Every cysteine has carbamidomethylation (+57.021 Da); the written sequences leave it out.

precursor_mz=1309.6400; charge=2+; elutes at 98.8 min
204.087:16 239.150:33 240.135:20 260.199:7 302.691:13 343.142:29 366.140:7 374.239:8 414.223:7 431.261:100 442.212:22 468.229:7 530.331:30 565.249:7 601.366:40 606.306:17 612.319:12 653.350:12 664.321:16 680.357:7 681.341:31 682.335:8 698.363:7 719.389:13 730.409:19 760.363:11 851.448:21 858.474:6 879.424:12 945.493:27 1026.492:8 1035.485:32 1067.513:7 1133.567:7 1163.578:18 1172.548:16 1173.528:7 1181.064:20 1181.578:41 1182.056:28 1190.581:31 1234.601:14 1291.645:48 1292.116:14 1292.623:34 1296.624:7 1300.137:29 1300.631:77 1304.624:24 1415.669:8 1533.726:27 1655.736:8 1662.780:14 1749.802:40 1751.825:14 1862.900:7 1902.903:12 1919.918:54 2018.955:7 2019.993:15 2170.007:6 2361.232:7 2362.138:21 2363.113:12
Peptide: QKPMNVGLSETQNGGMSQEAVGNIK at M+1, probability 90%
Mods: none; Chemical formula: C107H181N33O39S2; Source protein: ATP-dependent RNA helicase DDX18 (DDX18, Q9NVP1); Position in protein: 58-82; Neutral mass: 2617.265 Da (M+1 peak)
Annotated peaks:
b2-H2O	239.150
b2-NH3	240.135
y2	260.199
internal PMN	343.142
y3	374.239
y4	431.261
internal PMNV	442.212
b4-NH3	468.229
y5	530.331
y6	601.366
internal PMNVGL	612.319
b6-H2O	680.357
b6-NH3	681.341
b6	698.363
y7	730.409
b8-NH3	851.448
y8	858.474
y9	945.493
b20-H2O^2	1035.485
b10-NH3	1067.513
y11	1133.567
y23-NH3^2	1172.548
y23^2	1181.064
y12	1190.581
b12-NH3	1296.624
prec-H2O^2	1300.137
prec-NH3^2	1300.631
y13	1304.624
y14-NH3	1415.669
y15	1533.726
b16-NH3	1655.736
y16	1662.780
y17	1749.802
y18	1862.900
y19-NH3	1902.903
y19	1919.918
y20	2018.955
b21-NH3	2170.007

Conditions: The origin of the sample is Homo sapiens. Experimental condition: strain: OVISE; material: cultured cells; genotype: ARID1A mutant with tet-inducible wild-type ARID1A; treatment: vehicle (DMSO); time: 96 h; medium: RPMI 1640 with 10% fetal calf serum. Proteolytic enzyme: trypsin. Fragmented by HCD.